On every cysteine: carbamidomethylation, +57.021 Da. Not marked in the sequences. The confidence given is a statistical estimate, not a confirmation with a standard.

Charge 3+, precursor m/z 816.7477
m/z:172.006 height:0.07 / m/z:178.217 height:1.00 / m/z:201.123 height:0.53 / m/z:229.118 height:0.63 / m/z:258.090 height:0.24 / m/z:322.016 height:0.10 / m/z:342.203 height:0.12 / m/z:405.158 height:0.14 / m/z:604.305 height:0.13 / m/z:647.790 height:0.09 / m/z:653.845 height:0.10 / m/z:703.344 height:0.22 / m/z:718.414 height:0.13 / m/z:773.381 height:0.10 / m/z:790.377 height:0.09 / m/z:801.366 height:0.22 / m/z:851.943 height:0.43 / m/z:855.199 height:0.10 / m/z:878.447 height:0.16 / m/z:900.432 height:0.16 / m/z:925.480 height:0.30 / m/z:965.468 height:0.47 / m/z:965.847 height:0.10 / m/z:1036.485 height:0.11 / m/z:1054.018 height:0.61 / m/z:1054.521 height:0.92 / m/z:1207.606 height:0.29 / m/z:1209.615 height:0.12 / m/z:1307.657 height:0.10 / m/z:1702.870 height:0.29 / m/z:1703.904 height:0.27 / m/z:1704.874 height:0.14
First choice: DLLPCFPEGLVK(+114.04)SCSETLLR
ID confidence: 90%
PTMs: a diglycine remnant of ubiquitin on K12 | Share of listed intensity explained: 67% | Cleavages seen: 9 of 19 | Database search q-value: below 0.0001 | Source protein: RRP12-like protein (RRP12, Q5JTH9) | Residues: 313-332 | Observed mass: 2447.221 Da | Order not shown by the fragments: D1-L2, P4-C5, P7-L10, S15-R20
Matched peaks:
718.41	y(6)
878.45	y(7)
965.47	y(8)
1207.61	y(9)
604.31	y(9) 2+
653.85	y(10) 2+
1702.87	y(14)
851.94	y(14) 2+
925.48	y(15) 2+
1054.02	y(17) 2+
229.12	b(2)
342.20	b(3)
900.43	b(15)-H2O 2+
201.12	a(2)
258.09	internal-PC
405.16	internal-PCF
1054.52	y(17) 2+ isotope

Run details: Sample origin: Homo sapiens. Recorded for this sample: strain: HEK293T; material: cells; genotype: mysterin RING finger mutant (H4014N) overexpression; extract: K-ε-GG ubiquitin remnant peptide enrichment. The peptides result from digestion with trypsin. Instrument = Orbitrap Fusion Lumos; fragmentation = HCD.